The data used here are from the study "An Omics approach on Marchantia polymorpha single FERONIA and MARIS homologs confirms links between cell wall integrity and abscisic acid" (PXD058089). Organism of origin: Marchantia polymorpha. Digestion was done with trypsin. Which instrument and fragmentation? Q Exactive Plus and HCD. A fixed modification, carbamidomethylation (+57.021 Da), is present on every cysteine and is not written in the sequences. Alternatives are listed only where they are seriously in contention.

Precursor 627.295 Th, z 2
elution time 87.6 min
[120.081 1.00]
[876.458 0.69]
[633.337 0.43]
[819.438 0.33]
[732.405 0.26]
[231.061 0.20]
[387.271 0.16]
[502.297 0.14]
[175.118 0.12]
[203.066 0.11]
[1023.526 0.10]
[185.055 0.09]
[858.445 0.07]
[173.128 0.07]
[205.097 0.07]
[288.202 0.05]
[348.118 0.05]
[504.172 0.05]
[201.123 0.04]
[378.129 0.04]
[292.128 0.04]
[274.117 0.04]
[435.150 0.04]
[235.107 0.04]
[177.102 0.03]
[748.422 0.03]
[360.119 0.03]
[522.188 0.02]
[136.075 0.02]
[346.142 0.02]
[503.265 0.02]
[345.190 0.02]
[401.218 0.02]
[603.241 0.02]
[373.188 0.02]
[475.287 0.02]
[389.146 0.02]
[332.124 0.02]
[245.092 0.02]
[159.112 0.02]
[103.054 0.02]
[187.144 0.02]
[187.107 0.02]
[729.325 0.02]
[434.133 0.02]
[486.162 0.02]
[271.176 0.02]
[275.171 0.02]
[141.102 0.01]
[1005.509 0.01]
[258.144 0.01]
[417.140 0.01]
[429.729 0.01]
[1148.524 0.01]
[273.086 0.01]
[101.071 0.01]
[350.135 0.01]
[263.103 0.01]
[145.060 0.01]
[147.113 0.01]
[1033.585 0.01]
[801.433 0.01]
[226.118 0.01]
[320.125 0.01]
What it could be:
1) DDFGSVMDVLR, probability 99%
Mods: none
Monoisotopic mass: 1252.5758 Da
Intensity explained: 87%
Bonds covered: 9 of 10
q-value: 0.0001
Order taken from the database: none
Assignments: {"immonium F": 120.081, "y8": 876.458, "y5": 633.337, "y7": 819.438, "y6": 732.405, "b2": 231.061, "y3": 387.271, "y4": 502.297, "y1": 175.118, "a2": 203.066, "y9": 1023.526, "y8-H2O": 858.445, "internal-FG": 205.097, "y2": 288.202, "b5-H2O": 504.172, "b3": 378.129, "internal-FGS": 292.128, "internal-FGS-H2O": 274.117, "b4": 435.150, "internal-DF-CO": 235.107, "internal-FG-CO": 177.102, "b3-H2O": 360.119, "internal-VMD": 346.142, "y9-H2O++": 503.265, "y7-H2O++": 401.218, "b6-H2O": 603.241, "internal-SV-CO": 159.112, "internal-SV": 187.107, "y2-NH3": 271.176, "y9-H2O": 1005.509, "b4-H2O": 417.140, "y8-H2O++": 429.729, "a3": 350.135, "internal-DF": 263.103, "internal-GS": 145.060, "y7-H2O": 801.433, "internal-DFG": 320.125}